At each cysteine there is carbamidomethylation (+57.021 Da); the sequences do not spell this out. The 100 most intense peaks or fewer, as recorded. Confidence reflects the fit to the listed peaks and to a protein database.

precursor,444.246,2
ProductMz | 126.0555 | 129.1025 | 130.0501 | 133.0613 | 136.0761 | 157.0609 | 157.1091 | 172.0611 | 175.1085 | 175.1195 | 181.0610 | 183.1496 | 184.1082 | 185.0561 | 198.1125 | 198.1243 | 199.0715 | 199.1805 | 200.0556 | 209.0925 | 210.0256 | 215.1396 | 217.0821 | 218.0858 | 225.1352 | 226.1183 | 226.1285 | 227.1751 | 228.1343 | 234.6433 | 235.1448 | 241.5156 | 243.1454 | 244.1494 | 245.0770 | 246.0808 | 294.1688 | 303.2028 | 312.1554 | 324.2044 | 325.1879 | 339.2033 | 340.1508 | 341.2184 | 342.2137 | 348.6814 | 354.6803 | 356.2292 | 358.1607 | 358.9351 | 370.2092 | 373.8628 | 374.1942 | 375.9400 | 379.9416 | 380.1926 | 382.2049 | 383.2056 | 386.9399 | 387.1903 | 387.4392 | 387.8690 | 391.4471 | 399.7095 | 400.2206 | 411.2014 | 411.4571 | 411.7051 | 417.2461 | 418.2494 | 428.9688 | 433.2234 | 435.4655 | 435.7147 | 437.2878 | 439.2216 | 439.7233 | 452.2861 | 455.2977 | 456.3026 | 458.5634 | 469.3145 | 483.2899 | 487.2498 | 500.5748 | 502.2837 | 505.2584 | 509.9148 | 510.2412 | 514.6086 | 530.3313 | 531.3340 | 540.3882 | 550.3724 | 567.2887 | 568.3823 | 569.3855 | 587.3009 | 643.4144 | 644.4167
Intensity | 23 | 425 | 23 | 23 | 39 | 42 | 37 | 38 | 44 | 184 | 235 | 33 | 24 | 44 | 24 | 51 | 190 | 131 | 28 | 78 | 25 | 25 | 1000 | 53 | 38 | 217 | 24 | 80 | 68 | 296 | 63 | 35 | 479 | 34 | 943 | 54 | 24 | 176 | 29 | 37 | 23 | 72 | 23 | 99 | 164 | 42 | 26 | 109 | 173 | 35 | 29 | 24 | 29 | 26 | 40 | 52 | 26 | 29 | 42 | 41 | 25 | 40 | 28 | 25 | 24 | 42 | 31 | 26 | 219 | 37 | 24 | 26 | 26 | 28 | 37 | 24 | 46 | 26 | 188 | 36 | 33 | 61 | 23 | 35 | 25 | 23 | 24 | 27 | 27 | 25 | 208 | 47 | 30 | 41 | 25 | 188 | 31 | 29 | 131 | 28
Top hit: DELINKVG
Confidence: 99%
Lower-ranked matches: none in contention
Chemical formula: C38H66N10O14
Calculated monoisotopic mass: 886.4760 Da
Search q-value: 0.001
Order taken from the database: D1-E2, V7-G8
Matched peaks: 175.1085 y2, 303.2028 y3, 417.2461 y4, 530.3313 y5, 643.4144 y6, 245.0770 b2, 358.1607 b3, 400.2206 y4-NH3, 340.1508 b3-H2O, 348.6814 b6-NH3++, 217.0821 a2, 341.2184 internal-LIN, 342.2137 internal-NKV, 356.2292 internal-INK, 455.2977 internal-INKV, 469.3145 internal-LINK, 218.0858 a2 M+1, 246.0808 b2 M+1, 418.2494 y4 M+1, 456.3026 internal-INKV M+1, 531.3340 y5 M+1, 644.4167 y6 M+1

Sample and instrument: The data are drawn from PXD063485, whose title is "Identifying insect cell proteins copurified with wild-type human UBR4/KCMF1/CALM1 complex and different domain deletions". Organism: Trichoplusia ni. Recorded for this sample: strain: High Five cells; material: purified recombinant human UBR4/KCMF1/CALM1 complex with copurified insect proteins; extract: HisTrap affinity and size-exclusion purification. Protease for the digest: Asp-N. Setup: Orbitrap Exploris 480, HCD.